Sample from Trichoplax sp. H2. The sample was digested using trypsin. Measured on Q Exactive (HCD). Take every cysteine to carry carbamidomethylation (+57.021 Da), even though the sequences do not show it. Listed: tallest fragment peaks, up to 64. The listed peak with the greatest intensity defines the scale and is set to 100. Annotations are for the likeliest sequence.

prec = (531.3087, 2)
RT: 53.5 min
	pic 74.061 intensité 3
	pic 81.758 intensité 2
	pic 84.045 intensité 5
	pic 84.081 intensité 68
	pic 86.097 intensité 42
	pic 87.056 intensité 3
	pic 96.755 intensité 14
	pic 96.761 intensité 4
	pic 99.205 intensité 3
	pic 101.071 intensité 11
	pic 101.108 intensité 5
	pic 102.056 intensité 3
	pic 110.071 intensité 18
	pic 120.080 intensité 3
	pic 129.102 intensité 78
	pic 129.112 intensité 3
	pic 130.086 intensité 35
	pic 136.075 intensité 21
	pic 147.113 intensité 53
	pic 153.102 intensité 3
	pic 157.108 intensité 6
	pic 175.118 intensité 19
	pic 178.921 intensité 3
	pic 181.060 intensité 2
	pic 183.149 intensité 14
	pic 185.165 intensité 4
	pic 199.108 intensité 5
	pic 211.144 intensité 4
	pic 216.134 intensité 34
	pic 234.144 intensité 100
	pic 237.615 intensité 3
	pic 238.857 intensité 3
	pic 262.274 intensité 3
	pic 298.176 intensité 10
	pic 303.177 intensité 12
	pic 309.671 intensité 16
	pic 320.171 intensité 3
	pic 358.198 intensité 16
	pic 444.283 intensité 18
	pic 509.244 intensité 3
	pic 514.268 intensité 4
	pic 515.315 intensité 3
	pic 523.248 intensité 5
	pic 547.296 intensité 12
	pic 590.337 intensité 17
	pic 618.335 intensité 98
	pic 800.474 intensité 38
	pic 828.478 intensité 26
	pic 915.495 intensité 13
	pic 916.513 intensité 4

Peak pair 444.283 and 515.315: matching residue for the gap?
Gap of 71.032 observed, consistent with residue mass 71.037 for alanine (A).

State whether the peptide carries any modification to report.
No, none.

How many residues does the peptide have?
10 residues in total.

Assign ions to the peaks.
y1 +K (147.113), y2 +S (234.144), y4 +PI (444.283), y5 +A (515.315), b2 +RY (320.171), b5 +VGA (547.296), b6 +A (618.335), b6^2 (309.671), b7^2 +P (358.198), b8 +I (828.478), b9 +S (915.495), y1-18 (129.102), y1-17 (130.086), y2-18 (216.134), a1 (129.112), a6 (590.337), a8 (800.474), int PI-28 (183.149), int PI (211.144), int PIS (298.176), K-17 immonium (84.081), L/I immonium (86.097), K immonium (101.108), Y immonium (136.075)

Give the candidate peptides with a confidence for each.
RYVGAAPISK
Confidence in the match: firm

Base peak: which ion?
The peak at m/z 234.144 is assigned to y2, which represents the last 2 residues (SK), charge 1+.